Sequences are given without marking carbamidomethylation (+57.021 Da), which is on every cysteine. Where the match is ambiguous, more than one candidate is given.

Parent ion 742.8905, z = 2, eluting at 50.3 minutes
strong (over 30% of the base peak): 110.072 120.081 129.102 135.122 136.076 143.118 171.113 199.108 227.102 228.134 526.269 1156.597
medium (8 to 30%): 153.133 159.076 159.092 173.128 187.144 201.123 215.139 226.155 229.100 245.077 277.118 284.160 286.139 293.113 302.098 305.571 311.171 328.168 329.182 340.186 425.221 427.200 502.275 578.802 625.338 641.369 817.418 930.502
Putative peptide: VAGTPELSVEWYK[Label:13C(6)] [firm, 99%]
Calculated monoisotopic mass: 1483.7654 Da
Precursor mass error: +0.7 ppm
Backbone bonds with an ion: 7 of 12
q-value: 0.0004
From protein: Titin (Ttn, A2ASS6)
Stretches of unproven order: V1-A2, P5-E6, S8-E10, W11-Y12
What each peak is: 135.122 y1-H2O, 136.076 Y immonium, 143.118 a2, 153.133 y1, 159.076 internal GT, 159.092 W immonium, 171.113 b2, 173.128 internal LS-CO, 199.108 internal TP, 201.123 internal LS, 227.102 internal PE, 228.134 b3, 311.171 b4-H2O, 329.182 b4, 340.186 internal PEL, 502.275 y3, 578.802 y9++, 817.418 y6, 930.502 y7, 1156.597 y9

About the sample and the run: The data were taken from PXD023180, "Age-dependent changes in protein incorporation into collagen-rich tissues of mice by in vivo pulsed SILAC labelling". The sample analysed here came from Mus musculus. Experimental condition: treatment: pulsed SILAC heavy lysine diet. Protease for the digest: trypsin. Fragmentation | HCD.